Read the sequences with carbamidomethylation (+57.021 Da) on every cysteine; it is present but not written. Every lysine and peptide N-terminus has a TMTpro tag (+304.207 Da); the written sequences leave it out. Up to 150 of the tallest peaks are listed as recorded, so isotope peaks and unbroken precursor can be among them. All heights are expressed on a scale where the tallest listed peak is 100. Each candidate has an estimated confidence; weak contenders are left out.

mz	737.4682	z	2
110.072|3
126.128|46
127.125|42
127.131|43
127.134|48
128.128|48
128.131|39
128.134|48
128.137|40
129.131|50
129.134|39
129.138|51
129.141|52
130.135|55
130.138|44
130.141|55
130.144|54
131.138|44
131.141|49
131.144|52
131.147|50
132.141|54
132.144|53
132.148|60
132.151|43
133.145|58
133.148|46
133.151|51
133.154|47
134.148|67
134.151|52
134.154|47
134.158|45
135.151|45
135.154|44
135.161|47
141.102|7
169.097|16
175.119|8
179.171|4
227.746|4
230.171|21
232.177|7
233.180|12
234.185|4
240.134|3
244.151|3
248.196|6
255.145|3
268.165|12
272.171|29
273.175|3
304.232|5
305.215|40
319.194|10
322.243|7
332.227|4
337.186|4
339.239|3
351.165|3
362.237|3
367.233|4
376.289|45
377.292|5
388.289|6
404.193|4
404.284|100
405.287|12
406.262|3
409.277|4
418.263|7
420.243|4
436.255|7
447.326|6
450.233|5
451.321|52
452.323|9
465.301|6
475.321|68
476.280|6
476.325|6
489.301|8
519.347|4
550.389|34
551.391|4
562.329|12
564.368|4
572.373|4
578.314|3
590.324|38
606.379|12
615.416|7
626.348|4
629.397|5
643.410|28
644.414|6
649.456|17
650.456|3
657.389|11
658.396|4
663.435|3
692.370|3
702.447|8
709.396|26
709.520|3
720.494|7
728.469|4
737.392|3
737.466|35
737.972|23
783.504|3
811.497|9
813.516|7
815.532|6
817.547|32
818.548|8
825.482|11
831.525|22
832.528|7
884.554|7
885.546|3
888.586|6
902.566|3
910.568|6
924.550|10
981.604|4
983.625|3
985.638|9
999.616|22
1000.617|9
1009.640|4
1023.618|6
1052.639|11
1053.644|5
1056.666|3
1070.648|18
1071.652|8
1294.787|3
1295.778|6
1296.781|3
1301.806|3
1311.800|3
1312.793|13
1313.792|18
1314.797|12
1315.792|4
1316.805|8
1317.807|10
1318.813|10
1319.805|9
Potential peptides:
#1 VAPVSAPPK (0.85)
Formula: C56[13C]14H118N12[15N]4O17
Share of listed intensity explained: 75%
Backbone bonds with an ion: 4 of 8
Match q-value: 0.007
Source protein: Transcription initiation factor TFIID subunit 4B (TAF4B, Q92750)
Location: 73-81
Residues whose order the peaks leave open: V4-P8
Fragment matches: [(404.284, "b1"), (475.321, "b2"), (134.148, "tag reporter"), (132.148, "tag reporter"), (133.145, "tag reporter"), (130.141, "tag reporter"), (130.135, "tag reporter"), (132.141, "tag reporter"), (130.144, "tag reporter"), (132.144, "tag reporter"), (129.141, "tag reporter"), (451.321, "y1"), (131.144, "tag reporter"), (134.151, "tag reporter"), (129.138, "tag reporter"), (133.151, "tag reporter"), (129.131, "tag reporter"), (131.147, "tag reporter"), (131.141, "tag reporter"), (128.128, "tag reporter"), (127.134, "tag reporter"), (128.134, "tag reporter"), (134.154, "tag reporter"), (135.161, "tag reporter"), (133.154, "tag reporter"), (126.128, "tag reporter"), (133.148, "tag reporter"), (135.151, "tag reporter"), (376.289, "a1"), (134.158, "tag reporter"), (135.154, "tag reporter"), (131.138, "tag reporter"), (130.138, "tag reporter"), (127.131, "tag reporter"), (132.151, "tag reporter"), (127.125, "tag reporter"), (128.137, "tag reporter"), (305.215, "tag ion"), (128.131, "tag reporter"), (129.134, "tag reporter"), (737.466, "precursor²⁺"), (737.972, "precursor²⁺ isotope"), (999.616, "y7"), (1070.648, "y8"), (268.165, "internal APV"), (405.287, "b1 isotope"), (1052.639, "y8-H2O"), (1000.617, "y7 isotope"), (811.497, "b6-H2O"), (452.323, "y1 isotope"), (1071.652, "y8 isotope"), (884.554, "y6-H2O"), (1023.618, "b8"), (476.325, "b2 isotope"), (447.326, "a2"), (1053.644, "y8-H2O isotope"), (377.292, "a1 isotope"), (572.373, "b3"), (728.469, "precursor-H2O²⁺"), (981.604, "y7-H2O"), (885.546, "y6-NH3"), (902.566, "y6")]

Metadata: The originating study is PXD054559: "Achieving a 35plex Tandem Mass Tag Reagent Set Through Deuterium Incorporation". Organism: Homo sapiens. The protease here was trypsin. These are HCD spectra.